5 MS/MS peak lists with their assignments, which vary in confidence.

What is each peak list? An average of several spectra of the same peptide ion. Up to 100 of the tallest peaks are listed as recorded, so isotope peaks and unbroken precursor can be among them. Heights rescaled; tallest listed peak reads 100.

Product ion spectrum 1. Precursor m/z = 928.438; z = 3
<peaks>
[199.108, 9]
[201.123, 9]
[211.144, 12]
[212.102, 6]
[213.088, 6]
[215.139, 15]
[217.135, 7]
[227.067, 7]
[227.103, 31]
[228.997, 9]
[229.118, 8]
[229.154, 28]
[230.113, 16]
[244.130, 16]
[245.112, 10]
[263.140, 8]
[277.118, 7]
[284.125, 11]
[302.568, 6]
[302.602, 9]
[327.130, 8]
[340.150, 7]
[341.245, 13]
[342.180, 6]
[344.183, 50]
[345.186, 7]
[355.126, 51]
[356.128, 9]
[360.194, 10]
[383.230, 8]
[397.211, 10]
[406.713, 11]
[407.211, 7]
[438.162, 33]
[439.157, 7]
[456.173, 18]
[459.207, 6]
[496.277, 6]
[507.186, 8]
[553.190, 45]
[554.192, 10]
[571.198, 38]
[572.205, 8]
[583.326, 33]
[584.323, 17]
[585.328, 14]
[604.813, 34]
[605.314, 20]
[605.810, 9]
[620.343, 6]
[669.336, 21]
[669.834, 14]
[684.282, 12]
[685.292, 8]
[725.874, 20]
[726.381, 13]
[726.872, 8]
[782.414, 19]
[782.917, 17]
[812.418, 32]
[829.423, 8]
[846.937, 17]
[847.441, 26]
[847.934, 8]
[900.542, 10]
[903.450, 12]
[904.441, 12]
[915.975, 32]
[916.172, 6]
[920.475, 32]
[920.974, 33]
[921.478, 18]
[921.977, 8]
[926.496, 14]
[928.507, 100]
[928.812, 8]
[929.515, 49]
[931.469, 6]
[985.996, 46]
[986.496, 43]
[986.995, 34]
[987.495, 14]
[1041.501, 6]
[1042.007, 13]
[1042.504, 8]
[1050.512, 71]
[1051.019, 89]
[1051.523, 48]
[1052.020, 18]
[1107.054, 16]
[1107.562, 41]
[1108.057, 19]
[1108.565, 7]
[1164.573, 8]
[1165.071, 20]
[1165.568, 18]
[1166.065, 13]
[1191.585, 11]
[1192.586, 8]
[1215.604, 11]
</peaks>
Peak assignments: y6 812.42 | y6 2+ 406.71 | y10 2+ 604.81 | y11 2+ 669.34 | y12 2+ 725.87 | y13 2+ 782.41 | y14 2+ 846.94 | y15 2+ 920.48 | y16 2+ 986.00 | y17 2+ 1050.51 | y18 2+ 1107.05 | y19 2+ 1164.57 | b2 227.07 | b3 355.13 | b4 456.17 | b5 571.20 | b6 684.28 | y10-NH3 1191.59 | y17-H2O 2+ 1041.50 | y17-NH3 2+ 1042.01 | b4-H2O 438.16 | b5-H2O 553.19 | a3 327.13 | int(EP-CO) 199.11 | int(DI-CO) 201.12 | int(PI) 211.14 | int(QT-H2O) 212.10 | int(EP) 227.10 | int(DI) 229.12 | int(QT) 230.11 | int(FE) 277.12 | int(PIAD) 397.21 | int(TDIE) 459.21 | b3 iso1 356.13 | y6 2+ iso1 407.21 | b5-H2O iso1 554.19 | b5 iso1 572.21 | y10 2+ iso1 605.31 | y10 2+ iso2 605.81 | y11 2+ iso1 669.83 | b6 iso1 685.29 | y12 2+ iso1 726.38 | y12 2+ iso2 726.87 | y13 2+ iso1 782.92 | y14 2+ iso1 847.44 | y14 2+ iso2 847.93 | y15 2+ iso1 920.97 | y15 2+ iso2 921.48 | y15 2+ iso3 921.98 | y16 2+ iso1 986.50 | y16 2+ iso2 987.00 | y16 2+ iso3 987.50 | y17-NH3 2+ iso1 1042.50 | y17 2+ iso1 1051.02 | y17 2+ iso2 1051.52 | y17 2+ iso3 1052.02 | y18 2+ iso1 1107.56 | y18 2+ iso2 1108.06 | y18 2+ iso3 1108.57 | y19 2+ iso1 1165.07 | y19 2+ iso2 1165.57 | y19 2+ iso3 1166.07 | y10-NH3 iso1 1192.59
Leading candidate: Q[Gln->pyro-Glu]DQTDIEMFELLEPIADGFRNYR
Match probability: 99%
Elemental formula: C123H183N31O41S | Bonds covered: 13 of 22

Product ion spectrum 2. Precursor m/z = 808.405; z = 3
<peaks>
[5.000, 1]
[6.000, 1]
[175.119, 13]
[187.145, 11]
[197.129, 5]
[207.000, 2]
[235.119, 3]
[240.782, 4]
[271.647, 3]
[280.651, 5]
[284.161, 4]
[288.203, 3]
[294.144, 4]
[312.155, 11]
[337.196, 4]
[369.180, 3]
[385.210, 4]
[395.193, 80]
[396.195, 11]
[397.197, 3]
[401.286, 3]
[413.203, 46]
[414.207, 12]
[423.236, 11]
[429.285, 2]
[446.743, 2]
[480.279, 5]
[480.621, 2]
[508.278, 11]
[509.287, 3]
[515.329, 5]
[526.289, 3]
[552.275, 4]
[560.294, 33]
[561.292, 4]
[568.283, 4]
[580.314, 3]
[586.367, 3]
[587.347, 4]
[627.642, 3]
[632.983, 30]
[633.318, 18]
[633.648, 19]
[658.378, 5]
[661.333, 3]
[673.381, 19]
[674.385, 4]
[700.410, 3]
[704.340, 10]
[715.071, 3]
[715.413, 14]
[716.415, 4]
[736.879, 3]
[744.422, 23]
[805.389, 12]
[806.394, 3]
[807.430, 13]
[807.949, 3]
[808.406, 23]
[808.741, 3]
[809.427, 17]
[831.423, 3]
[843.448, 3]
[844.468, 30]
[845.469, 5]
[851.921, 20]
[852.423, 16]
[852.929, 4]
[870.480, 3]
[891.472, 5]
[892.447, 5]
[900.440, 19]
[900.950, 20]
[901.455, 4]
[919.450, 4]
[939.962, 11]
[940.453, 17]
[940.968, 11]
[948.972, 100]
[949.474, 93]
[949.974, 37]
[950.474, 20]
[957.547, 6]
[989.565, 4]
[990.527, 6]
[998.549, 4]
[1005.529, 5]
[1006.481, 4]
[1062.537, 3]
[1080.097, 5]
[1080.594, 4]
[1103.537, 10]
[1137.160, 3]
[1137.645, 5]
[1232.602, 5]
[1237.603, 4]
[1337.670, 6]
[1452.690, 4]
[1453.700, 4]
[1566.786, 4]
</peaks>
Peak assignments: y1 175.12 | y3 423.24 | y4 560.29 | y4 2+ 280.65 | y5 673.38 | y5 2+ 337.20 | y6 744.42 | y7 891.47 | y11 1237.60 | y14 1566.79 | b3 312.16 | b4 413.20 | b5 526.29 | y4-H2O 2+ 271.65 | y17-H2O 2+ 940.45 | b3-H2O 294.14 | b4-H2O 395.19 | b5-H2O 508.28 | a3 284.16 | a4 385.21 | precursor 3+ 808.41 | int(PH) 235.12 | int(PPHLDT) 661.33 | b4-H2O iso1 396.20 | b4-H2O iso2 397.20 | b4 iso1 414.21 | b5-H2O iso1 509.29 | y4 iso1 561.29 | y5 iso1 674.39 | precursor 3+ iso1 808.74 | y17-H2O 2+ iso1 940.97
Leading candidate: Q[Gln->pyro-Glu]SITLPPHLDTGSSN[Deamidated]FALHTFR
Match probability: 99%
Elemental formula: C109H163N29O34 | Bonds covered: 11 of 21

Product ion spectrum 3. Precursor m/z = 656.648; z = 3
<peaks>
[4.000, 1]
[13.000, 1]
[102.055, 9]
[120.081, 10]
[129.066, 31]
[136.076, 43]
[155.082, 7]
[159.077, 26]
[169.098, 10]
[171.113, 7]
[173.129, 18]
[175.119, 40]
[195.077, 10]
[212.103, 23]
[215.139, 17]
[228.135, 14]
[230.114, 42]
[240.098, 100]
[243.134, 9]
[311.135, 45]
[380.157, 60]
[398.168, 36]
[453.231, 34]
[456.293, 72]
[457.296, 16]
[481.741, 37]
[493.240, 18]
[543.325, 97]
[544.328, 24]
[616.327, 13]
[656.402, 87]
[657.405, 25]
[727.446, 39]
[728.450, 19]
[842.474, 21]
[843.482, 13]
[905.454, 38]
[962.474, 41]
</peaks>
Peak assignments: y1 175.12 | y4 456.29 | y5 543.33 | y7 727.45 | y8 842.47 | b2 240.10 | b3 311.14 | b4 398.17 | b4-H2O 380.16 | b5-H2O 493.24 | a2 212.10 | int(AS) 159.08 | int(PA) 169.10 | int(LE-CO) 215.14 | int(LE) 243.13 | immonium E 102.06 | y4 iso1 457.30 | y5 iso1 544.33 | y7 iso1 728.45 | y8 iso1 843.48
Leading candidate: Q[Gln->pyro-Glu]QASLEEQN[Deamidated]NDALSPAIR
Match probability: 50%
Could also be: Q[Gln->pyro-Glu]QASLEEQNN[Deamidated]DALSPAIR (prob. 40%)
The fragments leave the site open.

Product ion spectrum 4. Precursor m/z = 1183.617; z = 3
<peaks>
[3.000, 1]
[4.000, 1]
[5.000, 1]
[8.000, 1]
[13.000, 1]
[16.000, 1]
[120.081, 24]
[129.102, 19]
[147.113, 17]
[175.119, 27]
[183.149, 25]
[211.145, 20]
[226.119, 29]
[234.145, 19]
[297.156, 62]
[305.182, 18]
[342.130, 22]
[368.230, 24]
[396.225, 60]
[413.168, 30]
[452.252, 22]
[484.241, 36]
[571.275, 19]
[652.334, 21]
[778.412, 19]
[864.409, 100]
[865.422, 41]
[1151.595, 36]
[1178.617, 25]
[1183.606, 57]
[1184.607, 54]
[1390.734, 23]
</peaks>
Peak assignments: y1 147.11 | y2 234.15 | y3 305.18 | y4 452.25 | y6 652.33 | y8 864.41 | b2 226.12 | b3 297.16 | b4 396.23 | b8 778.41 | b12 1178.62 | y1-H2O 129.10 | a4 368.23 | precursor 3+ 1183.61 | int(PI-CO) 183.15 | int(PI) 211.15 | int(PDE) 342.13 | int(PDEA) 413.17 | int(PITGD) 484.24 | immonium F 120.08 | y8 iso1 865.42
Leading candidate: PQAVPN[Deamidated]AVSIAELVSPITGDVVALDQVPDEAFASK
Match probability: 90%
Elemental formula: C158H254N38O54 | Bonds covered: 11 of 34

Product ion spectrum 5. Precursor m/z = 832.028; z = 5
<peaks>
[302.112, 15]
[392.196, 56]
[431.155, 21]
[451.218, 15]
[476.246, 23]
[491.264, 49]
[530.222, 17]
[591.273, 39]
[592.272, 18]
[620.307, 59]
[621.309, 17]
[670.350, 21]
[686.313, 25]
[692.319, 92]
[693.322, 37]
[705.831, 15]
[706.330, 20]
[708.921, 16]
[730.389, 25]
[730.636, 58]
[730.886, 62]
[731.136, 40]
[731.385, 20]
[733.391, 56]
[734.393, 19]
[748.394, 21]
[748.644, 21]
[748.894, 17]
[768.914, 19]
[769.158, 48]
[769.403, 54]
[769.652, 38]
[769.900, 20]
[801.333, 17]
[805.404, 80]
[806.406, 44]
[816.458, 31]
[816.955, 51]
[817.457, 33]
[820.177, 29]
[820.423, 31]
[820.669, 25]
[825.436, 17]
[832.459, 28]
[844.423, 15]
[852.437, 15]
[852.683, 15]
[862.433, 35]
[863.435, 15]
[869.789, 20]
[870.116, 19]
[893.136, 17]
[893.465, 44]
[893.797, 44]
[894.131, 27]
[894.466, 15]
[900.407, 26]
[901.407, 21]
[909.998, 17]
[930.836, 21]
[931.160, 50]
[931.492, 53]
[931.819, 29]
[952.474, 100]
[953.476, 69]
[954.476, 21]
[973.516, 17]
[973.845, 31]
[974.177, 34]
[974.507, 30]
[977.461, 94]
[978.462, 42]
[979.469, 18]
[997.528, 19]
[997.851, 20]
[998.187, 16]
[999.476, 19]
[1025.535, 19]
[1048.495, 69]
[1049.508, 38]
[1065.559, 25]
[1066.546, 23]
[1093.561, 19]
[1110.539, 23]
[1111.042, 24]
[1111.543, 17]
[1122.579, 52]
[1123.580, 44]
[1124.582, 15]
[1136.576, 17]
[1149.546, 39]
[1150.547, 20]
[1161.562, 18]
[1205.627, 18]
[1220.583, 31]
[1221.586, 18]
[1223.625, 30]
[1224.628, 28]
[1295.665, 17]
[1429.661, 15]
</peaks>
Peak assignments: y4 392.20 | y5 491.26 | y6 620.31 | y7 733.39 | y8 862.43 | y9 977.46 | y10 1048.50 | y11 1149.55 | y12 1220.58 | y21 2+ 1110.54 | y37 5+ 806.41 | y8-H2O 844.42 | b4-NH3 451.22 | b15-H2O 2+ 816.46 | b15-NH3 2+ 816.96 | b16-NH3 2+ 910.00 | y6 iso1 621.31 | y7 iso1 734.39 | b15-NH3 2+ iso1 817.46 | y8 iso1 863.44 | y9 iso1 978.46 | y9 iso2 979.47 | y10 iso1 1049.51 | y21 2+ iso1 1111.04 | y21 2+ iso2 1111.54 | y11 iso1 1150.55 | y12 iso1 1221.59
Leading candidate: QPLEVVRDKLAAITDWTAENVHHAIQATADELEVGMGK
Match probability: 90%
Elemental formula: C181H291N51O59S | Bonds covered: 11 of 37

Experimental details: Organism(s): Escherichia coli. The fragmentation method was HCD.